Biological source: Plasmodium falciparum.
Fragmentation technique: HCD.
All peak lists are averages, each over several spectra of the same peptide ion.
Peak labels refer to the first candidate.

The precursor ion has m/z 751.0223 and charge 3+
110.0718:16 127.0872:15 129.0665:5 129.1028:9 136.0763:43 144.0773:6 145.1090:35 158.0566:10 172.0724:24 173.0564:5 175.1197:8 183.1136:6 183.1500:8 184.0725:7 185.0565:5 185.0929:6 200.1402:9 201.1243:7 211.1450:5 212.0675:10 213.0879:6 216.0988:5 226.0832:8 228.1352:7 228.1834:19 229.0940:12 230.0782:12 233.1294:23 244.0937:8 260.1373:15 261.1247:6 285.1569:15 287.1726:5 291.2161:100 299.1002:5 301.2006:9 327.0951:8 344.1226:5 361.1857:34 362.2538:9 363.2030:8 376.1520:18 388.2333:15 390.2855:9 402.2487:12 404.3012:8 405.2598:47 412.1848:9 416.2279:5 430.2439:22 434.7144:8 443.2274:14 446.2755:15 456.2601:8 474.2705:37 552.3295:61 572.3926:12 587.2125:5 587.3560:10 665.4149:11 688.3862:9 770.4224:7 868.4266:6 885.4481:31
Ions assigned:
y1 +K(itraq4): 291.22
y2 +N: 405.26
y3 +F: 552.33
y4 +I: 665.41
b1 +(itraq4)-D: 260.14
b2 +T: 361.19
b3 +I: 474.27
b4 +L: 587.36
y2-NH3: 388.23
b3-H2O: 456.26
b6-H3PO4: 770.42
b7-H3PO4: 885.45
a3: 446.28
internal DP-CO: 185.09
internal NI-CO: 200.14
internal DP: 213.09
internal NI: 228.14
internal NN: 229.09
internal ND: 230.08
internal PY-CO: 233.13
internal PY: 261.12
internal DNN: 344.12
internal DPY: 376.15
imm. Y: 136.08
whole tag: 145.11
Best candidate: (itraq4)-DTILS(ph)NDPYDNNIFNK(itraq4)
Match probability: 99%
Also possible: none
Modified residues: an iTRAQ 4-plex tag on the N-terminus, phosphorylation on S5 and an iTRAQ 4-plex tag on K16
Elemental formula: C90[13C]6H148N23[15N]2O35P
Matched intensity: 61%
Bonds covered: 8 of 15